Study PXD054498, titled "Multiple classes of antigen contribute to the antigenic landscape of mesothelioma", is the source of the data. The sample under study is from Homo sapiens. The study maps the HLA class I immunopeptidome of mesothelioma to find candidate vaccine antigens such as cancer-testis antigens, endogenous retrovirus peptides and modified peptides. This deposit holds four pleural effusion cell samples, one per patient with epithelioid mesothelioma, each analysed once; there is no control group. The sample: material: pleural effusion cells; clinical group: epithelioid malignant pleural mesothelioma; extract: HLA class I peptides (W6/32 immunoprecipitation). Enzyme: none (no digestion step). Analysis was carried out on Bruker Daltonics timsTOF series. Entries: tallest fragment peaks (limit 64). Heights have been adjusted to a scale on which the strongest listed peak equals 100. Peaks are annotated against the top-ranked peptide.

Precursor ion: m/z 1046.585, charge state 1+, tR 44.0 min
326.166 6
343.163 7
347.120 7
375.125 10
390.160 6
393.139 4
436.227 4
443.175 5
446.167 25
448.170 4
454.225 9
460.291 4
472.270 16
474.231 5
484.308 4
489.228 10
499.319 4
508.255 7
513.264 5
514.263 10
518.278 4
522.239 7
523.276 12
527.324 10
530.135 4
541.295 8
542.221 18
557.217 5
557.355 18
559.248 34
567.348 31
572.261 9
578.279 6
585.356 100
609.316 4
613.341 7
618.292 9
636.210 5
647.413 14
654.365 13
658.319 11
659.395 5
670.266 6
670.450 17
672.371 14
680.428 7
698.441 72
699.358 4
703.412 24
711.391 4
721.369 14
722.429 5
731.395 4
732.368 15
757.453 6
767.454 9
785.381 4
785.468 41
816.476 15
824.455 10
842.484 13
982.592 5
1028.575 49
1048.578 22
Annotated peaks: 703.412 = y6, 816.476 = y7 +L, 472.270 = b4, 585.356 = b5 +L, 698.441 = b6 +I, 785.468 = b7 +S, 842.484 = b8 +G, 567.348 = b5-H2O, 680.428 = b6-H2O, 767.454 = b7-H2O, 824.455 = b8-H2O, 557.355 = a5, 670.450 = a6, 1028.575 = p-H2O
Possible sequences:
  ETLKLISGW: 99%
Chemical formula: C49H79N11O14; Calculated mass: 1045.5808 Da; Explained intensity: 50%; Bond coverage: 7 of 8; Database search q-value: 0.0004; Source protein: Exportin-1 (XPO1, O14980); Residues: 754-762; Species: Homo sapiens; Precursor neutral mass: 1045.578 Da; Order taken from the database: E1-T2